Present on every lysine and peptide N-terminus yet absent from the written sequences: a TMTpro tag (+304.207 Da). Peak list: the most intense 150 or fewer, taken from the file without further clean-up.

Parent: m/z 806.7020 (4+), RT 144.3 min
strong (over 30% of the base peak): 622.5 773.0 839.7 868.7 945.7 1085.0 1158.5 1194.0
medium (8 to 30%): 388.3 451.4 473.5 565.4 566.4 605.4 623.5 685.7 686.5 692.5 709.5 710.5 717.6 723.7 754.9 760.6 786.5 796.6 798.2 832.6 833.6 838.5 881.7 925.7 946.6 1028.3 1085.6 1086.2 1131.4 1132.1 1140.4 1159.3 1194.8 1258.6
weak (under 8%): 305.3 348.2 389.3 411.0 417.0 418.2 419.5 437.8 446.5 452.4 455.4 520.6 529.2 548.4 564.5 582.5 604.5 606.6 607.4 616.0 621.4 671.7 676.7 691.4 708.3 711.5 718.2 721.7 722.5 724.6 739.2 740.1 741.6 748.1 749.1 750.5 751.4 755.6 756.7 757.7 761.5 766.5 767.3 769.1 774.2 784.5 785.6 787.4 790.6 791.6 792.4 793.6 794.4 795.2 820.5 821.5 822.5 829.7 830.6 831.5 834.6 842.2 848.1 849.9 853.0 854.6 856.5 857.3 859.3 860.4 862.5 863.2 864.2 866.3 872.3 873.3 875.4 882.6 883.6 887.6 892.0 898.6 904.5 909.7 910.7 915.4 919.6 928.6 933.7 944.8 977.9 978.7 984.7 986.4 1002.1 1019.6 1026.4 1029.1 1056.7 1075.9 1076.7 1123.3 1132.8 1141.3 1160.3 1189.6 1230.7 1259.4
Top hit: IPIGFIPLGETSSLSHTLFAESGNK
Confidence in the match: 99%
Mods: only the fixed ones
Molecular formula: C135[13C]14H237N31[15N]4O43
Backbone bonds with an ion: 10 of 24
Protein: Acylglycerol kinase, mitochondrial (AGK, Q53H12)
Observed mass: 3222.779 Da
Peak annotations: y1 = 451.4; y1 M+1 = 452.4; b6²⁺ = 473.5; y2 = 565.4; y2 M+1 = 566.4; y3-NH3 = 605.4; y3-NH3 M+1 = 606.6; y3 = 622.5; y3 M+1 = 623.5; y4-NH3 = 692.5; y4 = 709.5; y4 M+1 = 710.5; y19³⁺ = 760.6; y20³⁺ = 798.2; b5 = 832.6; y5 = 838.5; b6 = 945.7; b6 M+1 = 946.6; b17²⁺ = 1028.3; y7 = 1056.7; b18²⁺ = 1085.0; y19²⁺ = 1140.4; b19²⁺ = 1158.5; b20²⁺ = 1194.0; b21²⁺ = 1258.6

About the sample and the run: Origin (species): Homo sapiens. Digestion protease: trypsin. Acquisition details: instrument Orbitrap Fusion Lumos, fragmentation CID. Expect fragment mass errors of up to 0.5 m/z.